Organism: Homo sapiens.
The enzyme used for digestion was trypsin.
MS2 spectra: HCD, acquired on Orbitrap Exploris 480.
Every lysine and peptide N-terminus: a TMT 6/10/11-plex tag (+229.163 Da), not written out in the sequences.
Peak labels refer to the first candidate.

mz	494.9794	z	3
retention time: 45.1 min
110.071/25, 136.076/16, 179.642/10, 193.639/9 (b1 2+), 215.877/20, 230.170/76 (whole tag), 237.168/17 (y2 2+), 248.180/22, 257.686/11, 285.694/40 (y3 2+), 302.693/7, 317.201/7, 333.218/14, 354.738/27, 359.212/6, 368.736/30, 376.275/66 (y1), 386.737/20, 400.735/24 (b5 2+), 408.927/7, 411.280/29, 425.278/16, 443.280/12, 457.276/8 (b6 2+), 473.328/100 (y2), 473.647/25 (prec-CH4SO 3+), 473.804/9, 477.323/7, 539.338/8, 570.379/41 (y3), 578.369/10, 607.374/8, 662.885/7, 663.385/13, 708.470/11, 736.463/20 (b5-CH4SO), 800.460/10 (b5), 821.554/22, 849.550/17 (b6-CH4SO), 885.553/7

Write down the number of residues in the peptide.
The peptide has 9 residues.

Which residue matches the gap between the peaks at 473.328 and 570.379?
The spacing comes out at 97.051. That corresponds to proline (P), residue mass 97.053.

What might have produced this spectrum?
RM(ox)VPALPPK
ID confidence: 0.95

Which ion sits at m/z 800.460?
m/z 800.460 = b5; the first 5 residues (RMVPA), charge 1+.

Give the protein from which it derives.
Sorting nexin-8 (SNX8, Q9Y5X2), residues 127 to 135.

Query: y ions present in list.
y1, y2 and y3.